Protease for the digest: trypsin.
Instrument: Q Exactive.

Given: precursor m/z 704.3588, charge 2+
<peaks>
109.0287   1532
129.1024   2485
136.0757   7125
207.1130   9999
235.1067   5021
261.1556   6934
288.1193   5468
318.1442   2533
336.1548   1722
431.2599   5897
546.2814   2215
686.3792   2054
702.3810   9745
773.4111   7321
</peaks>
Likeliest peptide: AYTADLAGVDGIGGK - firm
Calculated mass: 1406.7042 Da; Mass error: -0.8 ppm; Intensity explained: 95%; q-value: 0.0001; From protein: Allergen Asp f 4 (AFUA_2G03830, O60024); Residues: 292-306; Cleavage: one end was not made by the enzyme; Residues the ladder does not order: A1-Y2, A4-L6, G8-V9, G11-I12, G13-K15
Ions assigned:
- y3, 261.1556
- y5, 431.2599
- y6, 546.2814
- y8, 702.3810
- y9, 773.4111
- b2, 235.1067
- b3, 336.1548
- y1-H2O, 129.1024
- b3-H2O, 318.1442
- a2, 207.1130
- internal-TAD, 288.1193
- imm Y, 136.0757